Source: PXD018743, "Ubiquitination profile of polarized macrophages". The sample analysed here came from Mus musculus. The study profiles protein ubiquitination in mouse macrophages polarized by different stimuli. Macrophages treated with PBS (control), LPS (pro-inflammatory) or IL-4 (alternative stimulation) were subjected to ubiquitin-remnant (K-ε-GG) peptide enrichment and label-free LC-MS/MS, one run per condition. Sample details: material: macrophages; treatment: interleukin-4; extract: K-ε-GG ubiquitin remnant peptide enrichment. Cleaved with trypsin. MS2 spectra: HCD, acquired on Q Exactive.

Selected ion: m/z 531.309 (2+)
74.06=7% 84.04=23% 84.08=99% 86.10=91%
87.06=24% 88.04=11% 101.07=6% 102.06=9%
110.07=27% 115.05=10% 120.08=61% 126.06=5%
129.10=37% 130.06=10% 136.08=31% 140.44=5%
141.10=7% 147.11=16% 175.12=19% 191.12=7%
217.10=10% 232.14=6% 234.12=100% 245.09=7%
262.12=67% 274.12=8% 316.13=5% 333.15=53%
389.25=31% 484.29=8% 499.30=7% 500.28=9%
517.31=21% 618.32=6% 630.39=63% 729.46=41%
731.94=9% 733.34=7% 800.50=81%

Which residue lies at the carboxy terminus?
K, that is, lysine.

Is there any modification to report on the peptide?
Yes (a diglycine remnant of ubiquitin on K7).

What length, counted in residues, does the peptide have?
It contains 8 residues.

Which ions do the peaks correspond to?
- imm Q-NH3, 84.04
- imm K-NH3, 84.08
- imm L/I, 86.10
- a1, 87.06
- imm Q, 101.07
- imm F, 120.08
- y1-H2O, 129.10
- y1, 147.11
- a2, 234.12
- b2-NH3, 245.09
- b2, 262.12
- b3-NH3, 316.13
- b3, 333.15
- y2, 389.25
- internal-LQK(gg), 484.29
- y3-H2O, 499.30
- y3-NH3, 500.28
- y3, 517.31
- y4, 630.39
- y5, 729.46
- y6, 800.50

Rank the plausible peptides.
NFAVLQK(gg)K
Posterior probability: 0.99
Other contenders: -

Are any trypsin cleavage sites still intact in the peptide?
No missed cleavages.